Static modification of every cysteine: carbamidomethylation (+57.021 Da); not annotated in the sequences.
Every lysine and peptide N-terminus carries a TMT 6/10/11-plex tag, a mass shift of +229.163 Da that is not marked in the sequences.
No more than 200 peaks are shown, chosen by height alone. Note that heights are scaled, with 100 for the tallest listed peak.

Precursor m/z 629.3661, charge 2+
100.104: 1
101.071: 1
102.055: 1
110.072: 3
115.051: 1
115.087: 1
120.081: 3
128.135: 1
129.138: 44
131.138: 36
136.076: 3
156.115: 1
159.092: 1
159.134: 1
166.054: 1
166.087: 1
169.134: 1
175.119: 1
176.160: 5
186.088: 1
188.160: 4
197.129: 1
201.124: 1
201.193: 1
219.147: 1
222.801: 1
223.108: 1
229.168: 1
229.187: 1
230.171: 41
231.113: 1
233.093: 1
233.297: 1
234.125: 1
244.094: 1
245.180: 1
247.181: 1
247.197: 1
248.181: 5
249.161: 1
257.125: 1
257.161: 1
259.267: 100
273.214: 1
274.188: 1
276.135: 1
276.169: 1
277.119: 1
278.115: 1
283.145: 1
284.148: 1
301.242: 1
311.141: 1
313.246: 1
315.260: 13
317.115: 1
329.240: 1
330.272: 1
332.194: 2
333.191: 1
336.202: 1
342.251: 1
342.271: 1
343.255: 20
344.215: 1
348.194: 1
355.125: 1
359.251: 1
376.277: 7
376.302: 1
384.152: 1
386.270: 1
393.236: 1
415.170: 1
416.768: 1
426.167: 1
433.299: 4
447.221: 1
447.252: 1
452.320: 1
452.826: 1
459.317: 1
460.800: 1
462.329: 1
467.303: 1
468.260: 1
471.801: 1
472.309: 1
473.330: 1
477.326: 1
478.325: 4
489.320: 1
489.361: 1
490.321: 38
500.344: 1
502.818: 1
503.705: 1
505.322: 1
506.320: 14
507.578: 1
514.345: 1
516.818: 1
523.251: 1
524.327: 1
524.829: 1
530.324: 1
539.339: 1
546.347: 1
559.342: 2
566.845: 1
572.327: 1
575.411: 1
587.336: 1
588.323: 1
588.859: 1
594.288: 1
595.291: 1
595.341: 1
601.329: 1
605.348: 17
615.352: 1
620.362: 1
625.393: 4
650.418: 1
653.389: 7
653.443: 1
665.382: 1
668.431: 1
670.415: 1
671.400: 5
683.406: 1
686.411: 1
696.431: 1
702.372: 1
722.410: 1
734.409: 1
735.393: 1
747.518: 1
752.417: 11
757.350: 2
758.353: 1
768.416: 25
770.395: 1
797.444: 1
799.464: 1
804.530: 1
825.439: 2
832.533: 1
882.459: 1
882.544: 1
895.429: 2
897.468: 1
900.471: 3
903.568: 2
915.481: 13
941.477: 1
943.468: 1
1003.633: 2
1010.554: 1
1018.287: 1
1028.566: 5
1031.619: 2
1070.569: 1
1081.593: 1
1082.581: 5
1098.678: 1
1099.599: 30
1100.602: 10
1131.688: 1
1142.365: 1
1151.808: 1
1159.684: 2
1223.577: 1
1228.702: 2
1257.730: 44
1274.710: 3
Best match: LYFN[Deamidated]GGK [very high]
Mods: deamidation on N4 | Chemical formula: C54[13C]8H94N10[15N]2O15 | Theoretical neutral mass: 1256.7171 Da | Precursor mass error: +0.5 ppm | Bond coverage: 6 of 6 | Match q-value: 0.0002 | From protein: ATP-dependent RNA helicase DbpA (dbpA, P42305) | Position in protein: 406-412 | Residues the ladder does not order: none
Fragment annotation: Imm-F at 120.081; reporter at 128.135; reporter at 129.138; reporter at 131.138; Imm-Y at 136.076; tag ion at 230.171; a1 at 315.260; b1 at 343.255; y1-17 at 359.251; y1 at 376.277; internal YFN[Deamidated] at 426.167; y2 at 433.299; y3-18 at 472.309; a2 at 478.325; y3 at 490.321; b2 at 506.320; y4-18 at 587.336; y4-17 at 588.323; y4 at 605.348; p-18(2+) at 620.362; a3 at 625.393; b3 at 653.389; y5-17 at 735.393; y5 at 752.417; b4 at 768.416; a5 at 797.444; b5 at 825.439; b6 at 882.459; y6 at 915.481; p at 1257.730

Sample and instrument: The biological material was derived from Bacillus subtilis PY79. Sample details: strain: PY79; material: mature spores; extract: high pH reversed-phase peptide fraction; fraction: 5. Peptides were generated by digestion with trypsin. What were the spectra measured on? Orbitrap Fusion.